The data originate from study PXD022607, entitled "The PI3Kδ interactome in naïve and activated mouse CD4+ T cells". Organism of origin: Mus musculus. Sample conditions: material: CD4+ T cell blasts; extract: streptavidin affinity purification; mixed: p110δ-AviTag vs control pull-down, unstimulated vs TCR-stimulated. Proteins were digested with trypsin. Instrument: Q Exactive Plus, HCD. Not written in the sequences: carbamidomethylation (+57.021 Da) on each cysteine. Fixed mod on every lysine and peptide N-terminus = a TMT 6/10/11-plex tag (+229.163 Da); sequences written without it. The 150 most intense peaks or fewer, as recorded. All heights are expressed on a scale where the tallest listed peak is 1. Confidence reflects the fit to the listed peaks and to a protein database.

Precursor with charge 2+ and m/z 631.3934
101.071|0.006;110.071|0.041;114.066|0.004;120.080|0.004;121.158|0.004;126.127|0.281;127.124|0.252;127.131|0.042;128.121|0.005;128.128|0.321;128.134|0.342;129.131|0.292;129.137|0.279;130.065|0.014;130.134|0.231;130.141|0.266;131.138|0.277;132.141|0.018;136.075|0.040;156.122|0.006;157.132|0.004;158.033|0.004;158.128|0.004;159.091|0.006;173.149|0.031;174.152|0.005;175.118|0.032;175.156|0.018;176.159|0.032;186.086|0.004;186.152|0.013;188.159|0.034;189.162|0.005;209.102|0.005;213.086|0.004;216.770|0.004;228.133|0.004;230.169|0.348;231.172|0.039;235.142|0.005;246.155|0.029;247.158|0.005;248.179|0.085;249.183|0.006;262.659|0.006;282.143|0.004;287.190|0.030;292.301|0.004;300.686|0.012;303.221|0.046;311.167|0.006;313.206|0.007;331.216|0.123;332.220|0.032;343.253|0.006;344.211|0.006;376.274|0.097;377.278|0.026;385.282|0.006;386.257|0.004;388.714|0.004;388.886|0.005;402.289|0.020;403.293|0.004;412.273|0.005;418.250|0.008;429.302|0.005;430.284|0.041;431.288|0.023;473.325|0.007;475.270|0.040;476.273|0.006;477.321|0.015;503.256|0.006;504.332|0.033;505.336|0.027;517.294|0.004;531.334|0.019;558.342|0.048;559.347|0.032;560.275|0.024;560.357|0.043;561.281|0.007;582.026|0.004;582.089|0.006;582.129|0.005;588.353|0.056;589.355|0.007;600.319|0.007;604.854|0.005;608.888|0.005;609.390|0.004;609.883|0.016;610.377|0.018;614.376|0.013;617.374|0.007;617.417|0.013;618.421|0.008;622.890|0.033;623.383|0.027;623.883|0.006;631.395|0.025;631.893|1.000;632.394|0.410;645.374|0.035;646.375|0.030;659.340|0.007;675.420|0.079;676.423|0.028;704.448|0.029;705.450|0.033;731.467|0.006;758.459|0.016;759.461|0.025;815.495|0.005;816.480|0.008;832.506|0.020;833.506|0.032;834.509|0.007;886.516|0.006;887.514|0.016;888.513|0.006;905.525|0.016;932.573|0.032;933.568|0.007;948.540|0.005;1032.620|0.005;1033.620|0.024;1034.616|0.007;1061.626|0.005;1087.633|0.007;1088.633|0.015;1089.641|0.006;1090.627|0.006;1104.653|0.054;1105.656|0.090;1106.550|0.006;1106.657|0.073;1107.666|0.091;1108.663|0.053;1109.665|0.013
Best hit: TVQSLQK
Probability: 99%
Mods: only the fixed ones | Elemental formula: C50[13C]8H102N12[15N]2O16 | Calculated mass: 1260.7807 Da | Explained intensity: 54% | Cleavages seen: 6 of 6 | Protein match: Rho GTPase-activating protein 25 (Arhgap25, Q8BYW1) | Position in protein: 557-563 | Taxon: Mus musculus | Measured neutral mass: 1260.772 Da
Identified fragments: 376.274 = y1 | 504.332 = y2 | 617.417 = y3 | 704.448 = y4 | 832.506 = y5 | 331.216 = b1 | 430.284 = b2 | 558.342 = b3 | 645.374 = b4 | 758.459 = b5 | 886.516 = b6 | 344.211 = y4-NH3++ | 412.273 = b2-H2O | 303.221 = a1 | 402.289 = a2 | 631.395 = p++ | 101.071 = imm(Q) | 230.169 = intact tag | 126.127 = reporter ion | 127.124 = reporter ion | 127.131 = reporter ion | 128.128 = reporter ion | 128.134 = reporter ion | 129.131 = reporter ion | 129.137 = reporter ion | 130.134 = reporter ion | 130.141 = reporter ion | 131.138 = reporter ion | 132.141 = reporter ion isotope | 231.172 = intact tag isotope | 332.220 = b1 isotope | 377.278 = y1 isotope | 403.293 = a2 isotope | 431.288 = b2 isotope | 559.347 = b3 isotope | 618.421 = y3 isotope | 646.375 = b4 isotope